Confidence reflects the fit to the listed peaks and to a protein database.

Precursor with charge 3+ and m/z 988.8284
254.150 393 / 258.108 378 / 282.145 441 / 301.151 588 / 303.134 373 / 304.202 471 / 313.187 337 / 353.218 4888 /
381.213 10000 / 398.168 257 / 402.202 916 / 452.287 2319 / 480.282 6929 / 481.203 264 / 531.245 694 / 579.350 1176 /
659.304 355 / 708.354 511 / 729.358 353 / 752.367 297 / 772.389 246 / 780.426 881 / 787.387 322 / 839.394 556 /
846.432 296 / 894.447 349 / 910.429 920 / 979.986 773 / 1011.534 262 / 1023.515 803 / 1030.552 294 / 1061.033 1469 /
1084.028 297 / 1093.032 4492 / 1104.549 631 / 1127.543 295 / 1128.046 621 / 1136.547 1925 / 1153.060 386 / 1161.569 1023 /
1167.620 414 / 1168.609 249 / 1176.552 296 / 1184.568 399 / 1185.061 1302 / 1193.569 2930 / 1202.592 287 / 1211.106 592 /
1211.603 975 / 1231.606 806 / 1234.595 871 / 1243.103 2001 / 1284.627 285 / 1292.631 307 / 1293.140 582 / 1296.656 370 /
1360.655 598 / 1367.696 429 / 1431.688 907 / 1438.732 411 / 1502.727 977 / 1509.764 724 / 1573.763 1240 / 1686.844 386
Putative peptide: [Gln->pyro-Glu]-QGIVVVNSPEGNTIAAAEHALAMM[Oxidation]MALAR
ID confidence: 55%
Not ruled out: [Gln->pyro-Glu]-QGIVVVNSPEGNTIAAAEHALAMMM[Oxidation]ALAR 40%
The fragments leave the site open.
Source protein: D-3-phosphoglycerate dehydrogenase (serA, P73821)
Organism: Synechocystis sp.
Annotated peaks (first sequence):
m/z 254.15: a3
m/z 282.15: b3
m/z 301.15: VNS internal
m/z 313.19: VVN internal
m/z 353.22: a4
m/z 381.21: b4
m/z 398.17: PEGN internal
m/z 452.29: a5
m/z 480.28: b5
m/z 579.35: b6
m/z 708.35: y6
m/z 780.43: b8
m/z 787.39: y15(2+)
m/z 839.39: y7
m/z 846.43: y8-CH4SO
m/z 894.45: y17(2+)
m/z 910.43: y8
m/z 979.99: y19(2+)
m/z 1023.52: y9
m/z 1030.55: y10-CH4SO
m/z 1061.03: y21-CH4SO(2+)
m/z 1084.03: y21-H2O(2+)
m/z 1093.03: y21(2+)
m/z 1104.55: y22-CH4SO(2+)
m/z 1127.54: y22-H2O(2+)
m/z 1128.05: y22-H2O(2+)+i
m/z 1136.55: y22(2+)
m/z 1161.57: y23-CH4SO(2+)
m/z 1167.62: y11-CH4SO
m/z 1184.57: y23-H2O(2+)
m/z 1185.06: y23-NH3(2+)
m/z 1193.57: y23(2+)
m/z 1202.59: b24(2+)
m/z 1211.11: y24-CH4SO(2+)
m/z 1211.60: y24-CH4SO(2+)+i
m/z 1231.61: y11
m/z 1234.60: y24-NH3(2+)
m/z 1243.10: y24(2+)
m/z 1292.63: y25(2+)
m/z 1293.14: y25(2+)+i
m/z 1296.66: y12-CH4SO
m/z 1360.66: y12
m/z 1367.70: y13-CH4SO
m/z 1431.69: y13
m/z 1438.73: y14-CH4SO
m/z 1502.73: y14
m/z 1509.76: y15-CH4SO
m/z 1573.76: y15
m/z 1686.84: y16

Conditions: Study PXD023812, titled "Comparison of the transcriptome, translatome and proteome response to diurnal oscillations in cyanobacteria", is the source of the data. Species of origin: Synechocystis sp. PCC 6803 substr. GT-I. Sample details: strain: PCC 6803 substrain GT-I; material: cells; medium: BG-11; setting: turbidostat photobioreactor, artificial day-night light regime, 7% CO2. The protease used was trypsin. Data were collected with HCD fragmentation on Q Exactive HF.